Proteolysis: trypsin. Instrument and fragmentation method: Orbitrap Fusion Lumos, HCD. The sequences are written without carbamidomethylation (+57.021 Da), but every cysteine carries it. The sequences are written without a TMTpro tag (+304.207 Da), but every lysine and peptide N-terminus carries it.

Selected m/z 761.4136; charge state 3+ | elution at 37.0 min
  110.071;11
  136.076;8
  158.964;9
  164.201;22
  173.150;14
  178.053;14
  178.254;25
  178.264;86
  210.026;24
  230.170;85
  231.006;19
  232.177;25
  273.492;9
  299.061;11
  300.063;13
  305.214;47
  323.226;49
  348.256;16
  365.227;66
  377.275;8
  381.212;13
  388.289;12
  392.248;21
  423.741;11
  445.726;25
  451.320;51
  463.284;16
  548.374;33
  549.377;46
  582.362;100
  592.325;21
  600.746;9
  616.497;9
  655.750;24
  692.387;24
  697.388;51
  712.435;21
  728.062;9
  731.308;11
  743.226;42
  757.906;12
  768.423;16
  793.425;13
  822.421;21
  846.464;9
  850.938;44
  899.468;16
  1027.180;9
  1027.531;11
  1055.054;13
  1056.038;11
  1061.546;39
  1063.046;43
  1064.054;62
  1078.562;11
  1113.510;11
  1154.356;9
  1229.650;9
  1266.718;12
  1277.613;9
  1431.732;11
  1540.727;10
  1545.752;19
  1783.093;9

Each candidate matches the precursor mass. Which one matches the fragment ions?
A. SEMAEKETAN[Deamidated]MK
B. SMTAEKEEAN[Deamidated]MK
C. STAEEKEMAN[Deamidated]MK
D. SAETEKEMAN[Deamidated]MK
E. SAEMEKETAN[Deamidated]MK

D, which is SAETEKEMAN[Deamidated]MK.

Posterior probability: 99%
Peak assignments: y1 +K = 451.32, y2 +M = 582.36, y3 +N[Deamidated] = 697.39, y4 +A = 768.42, y5 +M = 899.47, b1 +S = 392.25, b2 +A = 463.28, b3 +E = 592.33, b5 +TE = 822.42, b7++ +KE = 692.39, b8++ +M = 757.91, b9++ +A = 793.43, b10++ +N[Deamidated] = 850.94, intact tag = 305.21